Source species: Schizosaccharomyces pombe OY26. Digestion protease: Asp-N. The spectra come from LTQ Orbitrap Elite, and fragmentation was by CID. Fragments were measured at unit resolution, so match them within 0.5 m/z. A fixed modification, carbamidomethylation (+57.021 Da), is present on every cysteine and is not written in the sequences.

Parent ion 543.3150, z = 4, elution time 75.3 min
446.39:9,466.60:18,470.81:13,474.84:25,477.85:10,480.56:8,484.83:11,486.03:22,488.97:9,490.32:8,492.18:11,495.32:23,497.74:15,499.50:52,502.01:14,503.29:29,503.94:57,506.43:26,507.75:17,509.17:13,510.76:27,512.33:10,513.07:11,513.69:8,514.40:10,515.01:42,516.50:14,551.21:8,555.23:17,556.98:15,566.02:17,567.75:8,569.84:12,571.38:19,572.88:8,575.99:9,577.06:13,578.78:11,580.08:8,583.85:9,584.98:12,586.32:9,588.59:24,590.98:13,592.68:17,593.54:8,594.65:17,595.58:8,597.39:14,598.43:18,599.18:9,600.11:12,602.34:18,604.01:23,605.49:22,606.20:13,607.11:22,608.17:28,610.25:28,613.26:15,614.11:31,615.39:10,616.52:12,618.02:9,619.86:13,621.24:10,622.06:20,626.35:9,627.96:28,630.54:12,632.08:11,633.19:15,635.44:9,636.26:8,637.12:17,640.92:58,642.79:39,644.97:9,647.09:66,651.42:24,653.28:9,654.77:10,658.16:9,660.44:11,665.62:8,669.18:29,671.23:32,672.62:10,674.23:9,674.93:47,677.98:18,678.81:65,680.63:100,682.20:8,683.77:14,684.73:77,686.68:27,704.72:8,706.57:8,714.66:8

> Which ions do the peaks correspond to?
b(5) (586.32) | b(11) 2+ (671.23) | b(17) 3+ (680.63)

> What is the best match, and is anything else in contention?
DDLNKRIMLLKNQKQSLL
Chance of being right: 0.90

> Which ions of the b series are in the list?
b5, b11 and b17.

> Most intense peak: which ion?
The ion b(17) 3+ gives the peak at m/z 680.63; it corresponds to the first 17 residues (DDLNKRIMLLKNQKQSL), charge 3+.

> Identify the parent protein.
Structural maintenance of chromosomes protein 3 (psm3, O42649), residues 359 to 376.